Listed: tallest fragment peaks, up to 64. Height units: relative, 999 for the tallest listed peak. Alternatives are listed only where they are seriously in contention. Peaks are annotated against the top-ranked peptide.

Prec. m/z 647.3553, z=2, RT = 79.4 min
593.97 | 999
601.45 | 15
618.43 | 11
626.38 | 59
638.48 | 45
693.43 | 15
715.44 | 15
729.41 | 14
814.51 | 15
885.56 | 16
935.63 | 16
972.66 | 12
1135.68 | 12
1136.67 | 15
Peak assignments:
mz,ion
715.44,b4
814.51,b5 +V
885.56,b6 +A
638.48,prec-H2O++
Ranking:
  [+229.1629]-ELENVASFR: 90%
PTMs: a TMT 6/10/11-plex tag on the N-terminus
Precursor error: +2.5 ppm
Share of listed intensity explained: 7%
Cleavages seen: 3 of 8
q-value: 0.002
Precursor neutral mass: 1292.696 Da
Order not shown by the fragments: E1-N4, S7-R9

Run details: Sample from Homo sapiens. Urea lysis, reduction/alkylation, methanol/chloroform precipitation, LysC/trypsin digestion, TMT 11-plex labelling, high-pH reversed-phase fractionation into 24 pooled fractions; nanoLC 190 min gradient on Orbitrap Fusion Lumos. Recorded for this sample: run type: fraction series; strain: Jurkat; material: cells; health: T-cell acute lymphoblastic leukemia cell line; time: 4 hours; tmt channels: vehicle (DMSO) x3, ALV1 1 µM, ALV2 1 µM; fraction: 19. Digest: trypsin. Precursors were fragmented using CID; instrument: Orbitrap Fusion Lumos. Fragment masses are of low resolution, good to about 0.5 m/z.